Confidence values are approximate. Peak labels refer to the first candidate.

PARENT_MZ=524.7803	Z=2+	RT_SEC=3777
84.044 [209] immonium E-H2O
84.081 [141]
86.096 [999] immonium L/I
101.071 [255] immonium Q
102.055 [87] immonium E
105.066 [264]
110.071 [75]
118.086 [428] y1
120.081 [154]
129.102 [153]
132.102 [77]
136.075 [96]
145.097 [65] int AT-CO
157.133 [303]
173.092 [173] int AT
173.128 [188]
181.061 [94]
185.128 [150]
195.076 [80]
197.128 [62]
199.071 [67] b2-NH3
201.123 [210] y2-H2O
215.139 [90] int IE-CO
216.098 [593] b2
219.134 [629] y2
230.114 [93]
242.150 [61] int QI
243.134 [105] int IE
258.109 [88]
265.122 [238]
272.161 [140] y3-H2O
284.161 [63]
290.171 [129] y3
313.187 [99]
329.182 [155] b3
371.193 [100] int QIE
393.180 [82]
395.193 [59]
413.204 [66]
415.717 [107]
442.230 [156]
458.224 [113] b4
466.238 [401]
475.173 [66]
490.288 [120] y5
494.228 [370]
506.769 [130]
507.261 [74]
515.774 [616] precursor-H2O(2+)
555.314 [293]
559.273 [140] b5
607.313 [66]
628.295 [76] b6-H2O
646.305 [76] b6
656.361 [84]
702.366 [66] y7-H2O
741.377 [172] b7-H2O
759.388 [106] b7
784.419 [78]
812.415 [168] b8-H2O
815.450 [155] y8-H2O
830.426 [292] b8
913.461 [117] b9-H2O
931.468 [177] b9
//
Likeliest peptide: SQIETSIATV - confident
Mods: none; Formula: C44H77N11O18; Theoretical neutral mass: 1047.5448 Da; Precursor mass error: +1.2 ppm; Bond coverage: 8 of 9; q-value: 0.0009; Order not shown by the fragments: S1-Q2
Probably mixed in: ALQELTQM[+15.9949]V, charge 2, m/z 524.77; its peaks: b2 185.128, y2 265.122, b3 313.187, y3 393.180, b4 442.230, y4 494.228, b5 555.314, y5 607.313, b6 656.361, b7 784.419

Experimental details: This sample is of Homo sapiens origin. Conditions of this sample: run type: fraction series; strain: SK-N-MC expressing HLA-A*02:01; material: cells; health: Ewing sarcoma; treatment: interferon gamma; dose: 100 IU/mL; time: 24 h; extract: HLA class I peptides (bb7.2 immunoprecipitation); fraction: 6. Enzyme field: none; sample not digested. Which instrument and fragmentation? Orbitrap Fusion and HCD.